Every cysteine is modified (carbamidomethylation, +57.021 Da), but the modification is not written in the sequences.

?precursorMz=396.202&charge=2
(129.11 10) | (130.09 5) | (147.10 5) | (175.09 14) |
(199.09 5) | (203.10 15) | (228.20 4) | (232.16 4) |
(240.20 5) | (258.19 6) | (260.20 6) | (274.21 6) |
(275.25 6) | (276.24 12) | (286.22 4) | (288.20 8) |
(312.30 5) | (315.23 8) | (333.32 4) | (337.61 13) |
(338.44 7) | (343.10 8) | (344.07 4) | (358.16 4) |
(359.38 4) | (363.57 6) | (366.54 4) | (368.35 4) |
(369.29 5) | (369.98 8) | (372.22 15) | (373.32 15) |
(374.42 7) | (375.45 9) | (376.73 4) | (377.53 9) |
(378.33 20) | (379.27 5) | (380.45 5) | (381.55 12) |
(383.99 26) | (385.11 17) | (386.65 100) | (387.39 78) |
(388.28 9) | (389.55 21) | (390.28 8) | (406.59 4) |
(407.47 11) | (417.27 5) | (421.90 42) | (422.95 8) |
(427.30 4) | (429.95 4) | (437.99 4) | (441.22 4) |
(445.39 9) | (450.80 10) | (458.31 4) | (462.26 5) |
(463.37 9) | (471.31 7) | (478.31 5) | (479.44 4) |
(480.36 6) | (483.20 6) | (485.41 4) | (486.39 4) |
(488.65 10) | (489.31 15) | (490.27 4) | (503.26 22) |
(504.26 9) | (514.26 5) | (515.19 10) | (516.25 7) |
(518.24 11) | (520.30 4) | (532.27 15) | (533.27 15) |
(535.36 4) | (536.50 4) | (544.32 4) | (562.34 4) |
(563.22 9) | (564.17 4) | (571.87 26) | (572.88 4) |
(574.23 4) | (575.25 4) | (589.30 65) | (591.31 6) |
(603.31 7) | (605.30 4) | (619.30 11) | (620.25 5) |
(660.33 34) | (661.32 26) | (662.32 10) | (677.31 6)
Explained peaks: 147.10 y1 +K; 276.24 y2 +E; 518.24 y4 +LE; 589.30 y5 +A; 660.33 y6 +A; 203.10 b2 +MA; 274.21 b3 +A; 129.11 y1-H2O; 369.29 b4-H2O; 175.09 a2; 387.39 p-H2O(2+)
First choice: MAALEEK
Posterior probability: 98%
Mods: none
Molecular formula: C33H58N8O12S
Matched intensity: 23%
Bond coverage: 5 of 6

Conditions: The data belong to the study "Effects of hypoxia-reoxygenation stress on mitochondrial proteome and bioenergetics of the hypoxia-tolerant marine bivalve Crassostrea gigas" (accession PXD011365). Sampled organism(s): Magallana gigas. Sample details: material: gill mitochondria; extract: phosphoprotein-enriched mitochondrial proteins. Proteins were digested with trypsin. Fragment masses are of low resolution, good to about 0.5 m/z.